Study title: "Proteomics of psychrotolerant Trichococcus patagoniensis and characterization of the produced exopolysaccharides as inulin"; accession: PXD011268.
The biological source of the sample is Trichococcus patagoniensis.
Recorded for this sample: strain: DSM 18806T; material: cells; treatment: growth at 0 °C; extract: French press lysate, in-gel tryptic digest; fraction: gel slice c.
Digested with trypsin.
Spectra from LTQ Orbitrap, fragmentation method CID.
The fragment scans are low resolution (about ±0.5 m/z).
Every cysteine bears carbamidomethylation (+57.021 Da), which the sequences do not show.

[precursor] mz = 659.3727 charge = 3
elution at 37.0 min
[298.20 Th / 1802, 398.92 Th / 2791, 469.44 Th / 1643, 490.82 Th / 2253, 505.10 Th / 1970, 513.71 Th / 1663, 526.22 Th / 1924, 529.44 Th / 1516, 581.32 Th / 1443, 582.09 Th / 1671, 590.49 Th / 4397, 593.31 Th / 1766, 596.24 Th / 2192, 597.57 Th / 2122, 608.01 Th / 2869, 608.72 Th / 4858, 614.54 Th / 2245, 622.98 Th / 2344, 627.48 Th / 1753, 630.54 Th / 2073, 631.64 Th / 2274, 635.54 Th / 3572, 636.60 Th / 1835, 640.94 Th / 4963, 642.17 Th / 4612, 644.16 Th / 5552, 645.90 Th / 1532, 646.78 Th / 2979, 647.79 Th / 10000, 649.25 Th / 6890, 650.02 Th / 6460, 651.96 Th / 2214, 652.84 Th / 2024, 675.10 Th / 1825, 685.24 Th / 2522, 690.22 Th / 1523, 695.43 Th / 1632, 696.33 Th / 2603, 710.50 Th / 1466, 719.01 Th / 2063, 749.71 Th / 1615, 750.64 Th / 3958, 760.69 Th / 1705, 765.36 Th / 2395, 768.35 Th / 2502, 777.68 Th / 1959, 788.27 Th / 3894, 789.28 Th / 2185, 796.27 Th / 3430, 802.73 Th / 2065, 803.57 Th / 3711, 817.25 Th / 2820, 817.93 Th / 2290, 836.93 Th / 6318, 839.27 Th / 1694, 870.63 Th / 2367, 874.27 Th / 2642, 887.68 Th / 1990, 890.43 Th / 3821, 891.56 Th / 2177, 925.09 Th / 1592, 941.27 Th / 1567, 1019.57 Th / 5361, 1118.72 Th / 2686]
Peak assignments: y5+ (649.25), y6+ +F (796.27), y12++ (719.01), y13++ +V (768.35), b7+ (750.64), b9++ +TE (490.82), b10++ +A (526.22)
Call: ALKQVIPTEAEFPYTIR
Estimated confidence: 0.90
Mods: none
Molecular formula: C92H146N22O26
Intensity explained: 13%
Bond coverage: 7 of 16
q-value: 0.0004
Protein: Polyribonucleotide nucleotidyltransferase (pnp, A0A2T5IRH4)
Species: Trichococcus patagoniensis
Precursor neutral mass: 1975.096 Da
Order not shown by the fragments: A1-Q4, I6-P7, T8-E9, P13-R17